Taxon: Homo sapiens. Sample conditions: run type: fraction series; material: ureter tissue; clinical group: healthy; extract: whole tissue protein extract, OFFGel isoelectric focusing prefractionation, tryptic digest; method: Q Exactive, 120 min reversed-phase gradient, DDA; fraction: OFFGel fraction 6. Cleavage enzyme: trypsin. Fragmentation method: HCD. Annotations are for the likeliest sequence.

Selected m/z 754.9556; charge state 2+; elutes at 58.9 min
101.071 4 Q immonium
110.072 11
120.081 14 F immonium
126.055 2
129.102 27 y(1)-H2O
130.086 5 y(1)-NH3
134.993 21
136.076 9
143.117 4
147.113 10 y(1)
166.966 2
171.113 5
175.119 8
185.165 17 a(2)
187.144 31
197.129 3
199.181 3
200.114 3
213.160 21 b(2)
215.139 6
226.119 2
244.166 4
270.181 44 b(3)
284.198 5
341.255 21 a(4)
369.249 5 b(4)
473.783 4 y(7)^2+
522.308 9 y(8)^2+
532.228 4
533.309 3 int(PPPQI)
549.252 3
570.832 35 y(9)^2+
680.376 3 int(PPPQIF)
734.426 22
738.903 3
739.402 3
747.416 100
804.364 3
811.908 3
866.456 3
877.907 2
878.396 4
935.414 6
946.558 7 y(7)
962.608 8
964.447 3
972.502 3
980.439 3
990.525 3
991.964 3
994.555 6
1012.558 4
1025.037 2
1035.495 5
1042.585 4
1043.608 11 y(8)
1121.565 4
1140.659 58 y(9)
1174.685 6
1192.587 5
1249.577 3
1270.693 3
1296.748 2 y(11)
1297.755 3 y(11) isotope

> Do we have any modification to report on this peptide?
No, nothing to report.

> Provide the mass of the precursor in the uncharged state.
1507.897 Da = 2 × (m/z − 1.00728).

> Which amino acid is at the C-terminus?
K, that is, lysine.

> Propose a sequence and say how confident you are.
VLGVPPPQIFWKK (99%)

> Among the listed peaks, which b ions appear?
b2, b3 and b4.

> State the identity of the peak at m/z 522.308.
The ion at m/z 522.308 is y(8)^2+, corresponding to the last 8 residues (PPQIFWKK), charge 2+.

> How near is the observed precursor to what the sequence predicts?
Using the theoretical m/z of 754.9530, one obtains an error of +3.4 ppm.